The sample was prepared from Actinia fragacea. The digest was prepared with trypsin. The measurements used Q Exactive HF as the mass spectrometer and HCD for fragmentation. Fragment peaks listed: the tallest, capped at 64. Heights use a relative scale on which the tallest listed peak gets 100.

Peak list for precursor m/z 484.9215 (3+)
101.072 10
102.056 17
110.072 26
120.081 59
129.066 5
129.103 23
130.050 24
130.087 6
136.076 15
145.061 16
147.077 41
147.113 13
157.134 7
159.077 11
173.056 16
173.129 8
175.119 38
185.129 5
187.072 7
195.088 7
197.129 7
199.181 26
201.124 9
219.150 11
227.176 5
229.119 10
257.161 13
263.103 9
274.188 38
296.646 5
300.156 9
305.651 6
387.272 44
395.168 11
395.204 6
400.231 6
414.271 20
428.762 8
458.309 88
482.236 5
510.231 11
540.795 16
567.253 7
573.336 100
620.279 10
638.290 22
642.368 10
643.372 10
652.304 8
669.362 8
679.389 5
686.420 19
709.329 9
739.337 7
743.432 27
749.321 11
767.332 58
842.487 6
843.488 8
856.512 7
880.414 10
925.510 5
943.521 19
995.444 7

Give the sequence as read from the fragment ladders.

The precursor ion (m/z 484.9215, charge 3+) has a neutral mass of 1451.743 Da.

The y ladder begins at 19.018 (water plus a proton) and is read from the C-terminus:
y1 175.119: +156.101 = R
y2 274.188: +99.069 = V
y3 387.272: +113.084 = L/I
y4 458.309: +71.037 = A
y5 573.336: +115.027 = D
y6 686.420: +113.084 = L/I
y(n) 943.521: +257.101 = a gap, perhaps A + W, or C(+57.02) + P, or E + Q
How far from the last y ion to MH+? 509.23 = an unassigned stretch

b series from the N-terminal end, starting value H+ (1.007):
b2 173.056: +172.049 = a gap, perhaps D + G
b(n) 510.231: +337.175 = an unassigned stretch
b(n) 567.253: +57.022 = G
b(n) 638.290: +71.037 = A
b(n) 767.332: +129.042 = E
b(n) 880.414: +113.082 = L/I
b(n) 995.444: +115.030 = D

Combined: [172.049][337.175]GAELDALVR. These steps give only the mass of each gap. Mass does not tell L from I, so L stands for either.

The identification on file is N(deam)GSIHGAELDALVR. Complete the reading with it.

Gap 172.049 -> N(deam)G (172.048)
Gap 337.175 -> SIH (337.175)
Calculated mass 1451.737 Da; observed 1451.743 Da.

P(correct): 0.99
Peak labels: 573.336 is y5, 458.309 is y4, 767.332 is b8, 387.272 is y3, 274.188 is y2, 175.119 is y1, 110.072 is immonium H, 638.290 is b7, 943.521 is y9, 686.420 is y6, 102.056 is immonium E, 540.795 is y10++, 145.061 is a2, 173.056 is b2, 257.161 is y2-NH3, 395.168 is int HGAE, 749.321 is b8-H2O, 510.231 is b5, 159.077 is int DA-CO, 880.414 is b9, 620.279 is b7-H2O, 101.072 is int GA-CO, 229.119 is int LD, 201.124 is int SI, 300.156 is int LDA, 669.362 is y13++, 173.129 is int SI-CO, 995.444 is b10, 739.337 is a8, 157.134 is int AL-CO, 567.253 is b6, 195.088 is int HG, 187.072 is int DA, 395.204 is int GSIH, 482.236 is a5, 925.510 is y9-H2O, 129.066 is int GA, 185.129 is int AL